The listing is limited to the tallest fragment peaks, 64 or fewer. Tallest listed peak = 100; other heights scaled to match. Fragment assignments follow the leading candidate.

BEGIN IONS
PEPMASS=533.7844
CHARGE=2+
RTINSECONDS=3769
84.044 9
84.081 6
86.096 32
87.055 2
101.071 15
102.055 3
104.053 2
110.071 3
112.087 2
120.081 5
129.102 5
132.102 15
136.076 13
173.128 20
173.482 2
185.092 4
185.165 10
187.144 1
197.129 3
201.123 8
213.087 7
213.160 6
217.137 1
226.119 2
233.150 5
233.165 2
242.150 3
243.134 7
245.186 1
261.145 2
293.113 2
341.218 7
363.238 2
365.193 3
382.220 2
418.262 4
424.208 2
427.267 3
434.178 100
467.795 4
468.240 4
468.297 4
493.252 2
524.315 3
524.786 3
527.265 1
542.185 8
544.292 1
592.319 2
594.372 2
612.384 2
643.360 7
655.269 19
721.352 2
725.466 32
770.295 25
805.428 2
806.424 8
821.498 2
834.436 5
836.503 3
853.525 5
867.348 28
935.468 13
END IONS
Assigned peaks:
* 132.102 = y1 +L
* 261.145 = y2 +E
* 424.208 = y3 +Y
* 544.292 = b5
* 643.360 = b6 +V
* 806.424 = b7 +Y
* 935.468 = b8 +E
* 468.240 = b8^2
* 243.134 = y2-H2O
* 527.265 = b5-NH3
* 84.044 = E-H2O immonium
* 84.081 = K-NH3 immonium
* 86.096 = L/I immonium
* 87.055 = N immonium
* 102.055 = E immonium
* 104.053 = M immonium
* 136.076 = Y immonium
Potential peptides:
#1 KVAMNVYEL	near certain, 98%
Modifications: none
Formula: C48H79N11O14S
Mass error: +1.3 ppm
Intensity explained: 25%
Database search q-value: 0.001
From protein: Nck-associated protein 1 (NCKAP1, Q9Y2A7)
Likely also present: VLQPQRVLL, charge 2, m/z 533.34; its peaks: b2 213.160, y2 245.186, b3 341.218, y6 725.466, b7 821.498, y7 853.525

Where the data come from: Taxon: Homo sapiens. Recorded for this sample: run type: fraction series; strain: SK-N-MC expressing HLA-A*02:01; material: cells; health: Ewing sarcoma; treatment: interferon gamma; dose: 100 IU/mL; time: 24 h; extract: HLA class I peptides (bb7.2 immunoprecipitation); fraction: 2. Enzyme: none (no digestion step). The fragmentation method was HCD, and the measurements were made on Orbitrap Fusion.